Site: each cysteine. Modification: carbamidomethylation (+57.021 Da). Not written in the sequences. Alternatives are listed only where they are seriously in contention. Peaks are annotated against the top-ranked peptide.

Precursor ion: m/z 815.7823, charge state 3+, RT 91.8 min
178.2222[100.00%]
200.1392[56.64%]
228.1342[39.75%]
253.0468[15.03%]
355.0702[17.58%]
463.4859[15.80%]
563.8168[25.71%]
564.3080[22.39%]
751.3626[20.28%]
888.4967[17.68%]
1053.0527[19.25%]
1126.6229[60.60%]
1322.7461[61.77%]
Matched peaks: 1126.6229 -> y9 | 563.8168 -> y9 2+ | 1322.7461 -> y11 | 888.4967 -> y15 2+ | 228.1342 -> b2 | 200.1392 -> a2
Peptide: NILPMTPVWAPVPNLNADLK(gg)K
Assignment confidence: 0.85
Runners-up: NILPMTPVWAPVPNLNADLKK(gg) (confidence 0.05)
Modified residues: a diglycine remnant of ubiquitin on K20 | Elemental formula: C112H181N29O30S | Theoretical neutral mass: 2444.3250 Da | Bonds covered: 4 of 20 | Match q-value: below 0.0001 | Protein: Protein transport protein Sec24B (SEC24B, O95487) | Position in protein: 532-552 | Observed mass: 2444.325 Da

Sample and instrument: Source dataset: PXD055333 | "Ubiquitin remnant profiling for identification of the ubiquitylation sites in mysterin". The sample under study is from Homo sapiens. Sample conditions: strain: HEK293T; material: cells; extract: K-ε-GG ubiquitin remnant peptide enrichment. Digestion enzyme: trypsin. The peptide ions were fragmented by HCD; the mass spectrometer was Orbitrap Fusion Lumos.